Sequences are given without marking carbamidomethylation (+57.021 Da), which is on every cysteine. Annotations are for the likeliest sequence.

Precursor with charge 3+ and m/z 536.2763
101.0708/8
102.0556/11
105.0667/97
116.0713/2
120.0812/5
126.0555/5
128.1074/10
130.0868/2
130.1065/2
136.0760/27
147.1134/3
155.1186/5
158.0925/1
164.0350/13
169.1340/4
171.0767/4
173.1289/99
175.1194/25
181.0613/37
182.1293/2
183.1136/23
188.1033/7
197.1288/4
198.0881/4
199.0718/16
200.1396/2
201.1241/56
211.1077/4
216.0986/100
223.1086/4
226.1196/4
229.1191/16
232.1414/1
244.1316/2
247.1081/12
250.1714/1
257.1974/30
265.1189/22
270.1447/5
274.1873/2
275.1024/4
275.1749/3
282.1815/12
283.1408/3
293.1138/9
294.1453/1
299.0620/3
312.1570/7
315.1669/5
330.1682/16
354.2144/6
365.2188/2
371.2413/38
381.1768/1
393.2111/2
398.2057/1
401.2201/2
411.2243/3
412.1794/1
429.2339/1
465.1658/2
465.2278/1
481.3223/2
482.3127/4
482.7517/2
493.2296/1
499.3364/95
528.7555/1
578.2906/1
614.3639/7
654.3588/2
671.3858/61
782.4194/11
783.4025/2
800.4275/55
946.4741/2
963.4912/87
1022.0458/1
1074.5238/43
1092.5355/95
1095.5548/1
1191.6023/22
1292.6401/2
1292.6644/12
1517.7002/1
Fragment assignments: 175.1194 y1, 274.1873 y2, 371.2413 y3, 499.3364 y4, 250.1714 y4²⁺, 614.3639 y5, 671.3858 y6, 800.4275 y7, 963.4912 y8, 1092.5355 y9, 1191.6023 y10, 1292.6401 y11, 216.0986 b2, 315.1669 b3, 158.0925 y1-NH3, 354.2144 y3-NH3, 481.3223 y4-H2O, 482.3127 y4-NH3, 654.3588 y6-NH3, 782.4194 y7-H2O, 783.4025 y7-NH3, 1074.5238 y9-H2O, 198.0881 b2-H2O, 199.0718 b2-NH3, 398.2057 b4-H2O, 188.1033 a2, 169.1340 internal PV-CO, 173.1289 internal VT-CO, 183.1136 internal VT-H2O, 197.1288 internal PV, 201.1241 internal VT, 211.1077 internal VE-H2O, 229.1191 internal VE, 244.1316 internal DK, 265.1189 internal EY-CO, 275.1024 internal EY-H2O, 293.1138 internal EY, 312.1570 internal TVE-H2O, 330.1682 internal TVE, 429.2339 internal VTVE, 465.1658 internal YEGD, 493.2296 internal TVEY, 101.0708 imm. Q, 102.0556 imm. E, 136.0760 imm. Y
Match: SQVTVEYEGDKPVR, high, 99%
Mods: none; Error: +4.5 ppm; Intensity explained: 77%; Source protein: S-adenosylmethionine synthase (metK, A0AA87NRU6); Order not shown by the fragments: S1-Q2

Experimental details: Conditions of this sample: material: cell pellet. Protein digestion was performed with trypsin. The peptides were measured on Q Exactive.